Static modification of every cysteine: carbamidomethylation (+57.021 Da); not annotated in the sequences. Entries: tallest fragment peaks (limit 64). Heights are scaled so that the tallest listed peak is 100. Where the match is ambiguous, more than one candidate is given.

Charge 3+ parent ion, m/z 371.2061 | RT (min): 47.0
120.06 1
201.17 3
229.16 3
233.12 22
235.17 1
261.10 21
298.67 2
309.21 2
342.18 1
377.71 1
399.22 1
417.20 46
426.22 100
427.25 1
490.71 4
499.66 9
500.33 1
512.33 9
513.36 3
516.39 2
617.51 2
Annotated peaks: 426.22: y7++, 417.20: y7-H2O++, 233.12: a2, 261.10: b2, 499.66: y8++, 490.71: y8-H2O++, 298.67: b5++, 516.39: y4
Possible identities:
1) IFPHTPYTK(+8), very high
Modified residues: a heavy SILAC label on K9 | Molecular formula: C48[13C]6H78N10[15N]2O13 | Source protein: Large ribosomal subunit protein uL16 (rplP, A6QJ85) | Species: Staphylococcus aureus

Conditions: Species sampled: Staphylococcus aureus subsp. aureus str. Newman. The digesting enzyme was trypsin. Fragmentation technique: CID. Fragment tolerance: 0.5 m/z.